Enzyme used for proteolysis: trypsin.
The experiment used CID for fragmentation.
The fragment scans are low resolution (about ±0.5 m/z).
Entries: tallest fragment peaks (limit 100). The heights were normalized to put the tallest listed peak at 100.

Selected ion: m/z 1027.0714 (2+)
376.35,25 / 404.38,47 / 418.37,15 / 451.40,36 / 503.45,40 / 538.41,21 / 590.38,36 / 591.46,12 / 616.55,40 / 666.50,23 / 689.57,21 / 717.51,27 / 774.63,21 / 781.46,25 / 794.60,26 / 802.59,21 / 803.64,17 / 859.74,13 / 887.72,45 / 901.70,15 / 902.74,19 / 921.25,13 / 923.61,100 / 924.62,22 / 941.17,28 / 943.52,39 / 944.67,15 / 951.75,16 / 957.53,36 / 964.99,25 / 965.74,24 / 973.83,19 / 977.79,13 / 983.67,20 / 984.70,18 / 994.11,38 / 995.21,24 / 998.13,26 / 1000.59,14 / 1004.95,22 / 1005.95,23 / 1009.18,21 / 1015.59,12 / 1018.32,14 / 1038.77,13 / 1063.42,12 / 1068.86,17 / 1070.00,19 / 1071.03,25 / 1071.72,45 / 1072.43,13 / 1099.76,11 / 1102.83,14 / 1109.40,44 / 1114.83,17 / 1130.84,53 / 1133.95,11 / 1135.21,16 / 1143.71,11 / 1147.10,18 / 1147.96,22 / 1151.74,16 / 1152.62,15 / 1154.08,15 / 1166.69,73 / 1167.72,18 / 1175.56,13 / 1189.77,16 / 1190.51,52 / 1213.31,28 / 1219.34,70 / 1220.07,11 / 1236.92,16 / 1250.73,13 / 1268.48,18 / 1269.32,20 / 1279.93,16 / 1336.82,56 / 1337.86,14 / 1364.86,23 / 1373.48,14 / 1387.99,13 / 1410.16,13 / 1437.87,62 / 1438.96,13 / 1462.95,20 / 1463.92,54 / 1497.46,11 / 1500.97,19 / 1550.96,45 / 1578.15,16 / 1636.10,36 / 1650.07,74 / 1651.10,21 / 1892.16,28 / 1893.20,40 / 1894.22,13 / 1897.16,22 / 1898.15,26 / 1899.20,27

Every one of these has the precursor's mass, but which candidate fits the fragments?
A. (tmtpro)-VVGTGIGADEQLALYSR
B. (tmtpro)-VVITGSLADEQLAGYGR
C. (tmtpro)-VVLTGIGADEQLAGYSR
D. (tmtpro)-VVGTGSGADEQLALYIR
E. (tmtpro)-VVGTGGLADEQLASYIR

(tmtpro)-VVLTGIGADEQLAGYSR, choice C. How many b and y ions match? 5 for A, 10 for B, 22 for C, 6 for D and 6 for E.

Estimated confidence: confident, 99%
Fragment annotation: y8 = 923.61; y16 = 1650.07; y11 = 1166.69; y14 = 1437.87; y13 = 1336.82; b9 = 1130.84; b1 = 404.38; y15 = 1550.96; b6 = 887.72; b3 = 616.55; b2 = 503.45; b4 = 717.51; y7 = 794.60; a1 = 376.35; y6 = 666.50; y8+i = 924.62; b5 = 774.63; y16+i = 1651.10; a4 = 689.57; b12 = 1500.97; y11+i = 1167.72; y13+i = 1337.86; a9 = 1102.83; precursor-H2O^2 = 1018.32; a6 = 859.74; b11 = 1387.99; y14+i = 1438.96